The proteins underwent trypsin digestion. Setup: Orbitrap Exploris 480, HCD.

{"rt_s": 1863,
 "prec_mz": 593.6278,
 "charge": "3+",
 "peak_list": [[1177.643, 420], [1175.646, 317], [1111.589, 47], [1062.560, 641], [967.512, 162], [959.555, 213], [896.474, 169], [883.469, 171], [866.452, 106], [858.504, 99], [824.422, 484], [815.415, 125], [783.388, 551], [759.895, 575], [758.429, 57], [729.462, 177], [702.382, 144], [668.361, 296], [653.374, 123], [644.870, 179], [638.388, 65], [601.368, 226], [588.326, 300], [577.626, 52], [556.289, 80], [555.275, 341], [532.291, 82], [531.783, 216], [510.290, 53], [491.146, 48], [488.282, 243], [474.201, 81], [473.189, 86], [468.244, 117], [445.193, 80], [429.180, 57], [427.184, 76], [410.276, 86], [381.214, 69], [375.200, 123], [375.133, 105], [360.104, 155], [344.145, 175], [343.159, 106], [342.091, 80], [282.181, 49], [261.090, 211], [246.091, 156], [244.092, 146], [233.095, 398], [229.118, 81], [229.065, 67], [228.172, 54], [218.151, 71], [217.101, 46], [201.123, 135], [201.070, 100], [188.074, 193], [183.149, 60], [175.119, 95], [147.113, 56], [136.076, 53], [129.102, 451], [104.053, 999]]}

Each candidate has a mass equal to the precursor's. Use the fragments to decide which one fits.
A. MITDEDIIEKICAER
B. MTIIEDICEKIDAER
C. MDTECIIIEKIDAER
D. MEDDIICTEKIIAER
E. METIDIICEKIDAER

Option D: MEDDIICTEKIIAER. A count of matched b and y ions gives 3 for A, 4 for B, 3 for C, 17 for D and 5 for E.

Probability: 99%
Peaks accounted for:
- 175.12: y1 +R
- 375.20: y3 +AE
- 488.28: y4 +I
- 601.37: y5 +I
- 729.46: y6 +K
- 858.50: y7 +E
- 959.56: y8 +T
- 1062.56: y9 +C
- 531.78: y9++
- 1175.65: y10 +I
- 588.33: y10++
- 644.87: y11++ +I
- 702.38: y12++ +D
- 759.90: y13++ +D
- 824.42: y14++ +E
- 261.09: b2 +ME
- 491.15: b4 +DD
- 815.42: y14-H2O++
- 233.10: a2
- 201.12: internal DI-CO
- 217.10: internal IC
- 229.12: internal DI
- 342.09: internal EDD-H2O
- 344.15: internal DDI
- 360.10: internal EDD
- 473.19: internal EDDI
- 104.05: immonium M
Probably co-isolated: MNEVKPIALDLSSYAK (3+, m/z 593.65): y1 147.11, y2 218.15, b2 246.09, b3 375.13, y3 381.21, y4 468.24, b4 474.20, y5 555.28, y6 668.36, y7 783.39, b8 883.47, y8 896.47, y9 967.51, b10 1111.59, y11 1177.64